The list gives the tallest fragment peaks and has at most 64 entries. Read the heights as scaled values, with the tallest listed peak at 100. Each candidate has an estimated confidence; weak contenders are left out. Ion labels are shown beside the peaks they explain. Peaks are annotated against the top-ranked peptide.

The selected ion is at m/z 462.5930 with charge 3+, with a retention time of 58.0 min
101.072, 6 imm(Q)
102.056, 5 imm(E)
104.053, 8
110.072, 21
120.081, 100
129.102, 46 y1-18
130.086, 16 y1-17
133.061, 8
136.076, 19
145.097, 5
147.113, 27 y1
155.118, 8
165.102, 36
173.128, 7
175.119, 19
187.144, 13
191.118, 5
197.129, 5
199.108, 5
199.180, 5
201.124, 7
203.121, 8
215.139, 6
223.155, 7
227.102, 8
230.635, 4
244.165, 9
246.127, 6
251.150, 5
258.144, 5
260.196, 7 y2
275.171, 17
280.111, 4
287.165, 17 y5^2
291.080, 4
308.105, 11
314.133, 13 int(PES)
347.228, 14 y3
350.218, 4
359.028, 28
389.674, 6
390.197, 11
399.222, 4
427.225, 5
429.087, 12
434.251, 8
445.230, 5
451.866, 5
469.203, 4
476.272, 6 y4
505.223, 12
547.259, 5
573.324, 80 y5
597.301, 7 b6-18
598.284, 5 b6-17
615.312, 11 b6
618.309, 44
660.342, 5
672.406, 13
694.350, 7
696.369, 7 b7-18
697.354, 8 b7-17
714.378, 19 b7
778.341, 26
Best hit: VKDQGSVVPESLK
Probability correct: 99%
PTMs: none
Molecular formula: C60H104N16O21
Monoisotopic mass: 1384.7562 Da
From protein: Microtubule-associated protein 6 (MAP6, Q96JE9)
Residues: 548-560
Taxon: Homo sapiens
Residues whose order the peaks leave open: V1-S6

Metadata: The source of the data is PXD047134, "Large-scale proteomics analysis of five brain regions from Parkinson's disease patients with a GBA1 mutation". The sample was sourced from Homo sapiens. Digestion was done with trypsin. Note that the data were acquired on Q Exactive HF with HCD fragmentation.